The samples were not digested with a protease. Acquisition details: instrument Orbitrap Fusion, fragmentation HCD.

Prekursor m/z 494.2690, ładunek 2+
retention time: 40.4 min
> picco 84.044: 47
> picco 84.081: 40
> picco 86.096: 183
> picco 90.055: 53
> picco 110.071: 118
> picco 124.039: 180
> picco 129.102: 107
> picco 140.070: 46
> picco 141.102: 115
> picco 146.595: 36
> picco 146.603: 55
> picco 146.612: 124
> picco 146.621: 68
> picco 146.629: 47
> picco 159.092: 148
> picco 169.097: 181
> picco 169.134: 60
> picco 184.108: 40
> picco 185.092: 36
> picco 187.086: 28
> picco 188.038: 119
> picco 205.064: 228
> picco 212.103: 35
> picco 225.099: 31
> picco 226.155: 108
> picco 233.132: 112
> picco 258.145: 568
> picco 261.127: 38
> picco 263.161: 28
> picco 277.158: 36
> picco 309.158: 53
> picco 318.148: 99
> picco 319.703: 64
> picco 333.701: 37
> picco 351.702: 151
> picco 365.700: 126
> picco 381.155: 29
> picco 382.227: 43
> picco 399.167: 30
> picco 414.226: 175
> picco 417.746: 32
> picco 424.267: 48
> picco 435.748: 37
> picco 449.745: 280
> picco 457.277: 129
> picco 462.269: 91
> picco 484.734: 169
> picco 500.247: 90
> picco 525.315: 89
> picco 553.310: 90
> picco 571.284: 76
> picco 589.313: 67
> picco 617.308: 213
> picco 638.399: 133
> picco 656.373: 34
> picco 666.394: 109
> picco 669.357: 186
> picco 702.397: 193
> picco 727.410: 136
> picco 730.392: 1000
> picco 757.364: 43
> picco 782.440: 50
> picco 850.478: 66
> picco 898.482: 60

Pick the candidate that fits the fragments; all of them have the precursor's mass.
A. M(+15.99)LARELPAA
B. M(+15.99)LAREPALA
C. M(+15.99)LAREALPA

Answer: A
How many b and y ions does each candidate match? 12 for A, 8 for B and 8 for C.

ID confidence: almost certain
Fragment assignments:
imm. E-H2O	84.044
imm. L/I	86.096
y(1)	90.055
internal PA-CO	141.102
internal PA	169.097
a(2)	233.132
y(3)	258.145
b(2)	261.127
b(5)++	309.158
b(6)++	365.700
b(7)++	414.226
b(4)-CH4SO	424.267
b(8)++	449.745
parent-CH4SO++	462.269
b(5)-CH4SO	553.310
a(5)	589.313
b(5)	617.308
y(6)	656.373
b(6)-CH4SO	666.394
a(6)	702.397
y(7)	727.410
b(6)	730.392
b(8)	898.482
Further peaks fit a co-eluting peptide: GM(+15.99)LPDPKNV, 2+, precursor 493.75. Ions: b(2) 205.064, b(3) 318.148, y(4) 457.277, y(6) 669.357, y(7) 782.440